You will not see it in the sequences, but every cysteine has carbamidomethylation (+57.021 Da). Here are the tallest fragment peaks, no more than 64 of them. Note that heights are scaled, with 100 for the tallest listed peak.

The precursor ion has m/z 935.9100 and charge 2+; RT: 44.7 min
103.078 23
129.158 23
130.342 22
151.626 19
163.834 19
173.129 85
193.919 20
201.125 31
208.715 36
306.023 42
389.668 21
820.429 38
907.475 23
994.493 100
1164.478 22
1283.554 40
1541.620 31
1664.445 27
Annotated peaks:
| m/z | ion |
|---|---|
| 173.13 | a2 |
| 201.13 | b2 |
| 820.43 | y7 |
| 907.48 | y8 |
| 994.49 | y9 |
| 1164.48 | b10 |
| 1283.55 | y11 |
Proposed sequence: SLEEECESSLCTSALR
Match confidence: 0.90
Mods: only the fixed ones
Elemental formula: C73H123N21O32S2
Share of listed intensity explained: 54%
Protein: Protein phosphatase 1 regulatory subunit 21 (PPP1R21, Q6ZMI0)
Protein positions: 363-378
Organism: Homo sapiens
Residues the ladder does not order: S1-L2, C6-E7, C11-R16

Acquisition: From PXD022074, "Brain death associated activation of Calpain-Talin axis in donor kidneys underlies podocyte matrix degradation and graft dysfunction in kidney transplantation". The sample comes from Homo sapiens. The digest was prepared with trypsin. Mass spectrometer used: Q Exactive HF.